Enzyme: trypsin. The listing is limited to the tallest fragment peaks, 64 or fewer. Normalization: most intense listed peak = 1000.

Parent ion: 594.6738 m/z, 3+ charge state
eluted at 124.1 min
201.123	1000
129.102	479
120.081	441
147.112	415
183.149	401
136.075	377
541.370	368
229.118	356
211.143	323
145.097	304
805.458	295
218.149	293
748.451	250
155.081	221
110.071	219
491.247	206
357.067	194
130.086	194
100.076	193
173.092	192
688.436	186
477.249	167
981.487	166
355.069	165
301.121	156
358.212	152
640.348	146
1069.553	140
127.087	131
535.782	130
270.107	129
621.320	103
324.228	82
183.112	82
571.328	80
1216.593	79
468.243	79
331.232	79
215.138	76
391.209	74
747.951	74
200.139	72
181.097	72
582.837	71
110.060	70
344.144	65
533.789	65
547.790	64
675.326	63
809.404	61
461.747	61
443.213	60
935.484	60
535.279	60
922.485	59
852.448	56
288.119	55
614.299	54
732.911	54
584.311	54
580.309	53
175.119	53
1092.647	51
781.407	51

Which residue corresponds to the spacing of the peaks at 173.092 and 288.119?
They sit 115.027 apart, and that matches aspartate (D) (residue mass 115.027).

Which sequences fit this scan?
ATDFVRPGHIFPLIAK - secure, 99%

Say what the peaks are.
  201.123 y(2)-NH3
  129.102 y(1)-H2O
  120.081 F immonium
  147.112 y(1)
  183.149 internal PL-CO
  541.370 y(5)
  211.143 internal PL
  145.097 a(2)
  805.458 y(14)++
  218.149 y(2)
  155.081 b(2)-H2O
  110.071 H immonium
  491.247 b(9)++
  130.086 y(1)-NH3
  173.092 b(2)
  688.436 y(6)
  981.487 b(9)
  358.212 internal IFP
  270.107 b(3)-H2O
  621.320 b(11)++
  324.228 internal PLI
  331.232 y(3)
  747.951 y(13)++
  200.139 y(2)-H2O
  547.790 b(10)++
  288.119 b(3)
  1092.647 y(10)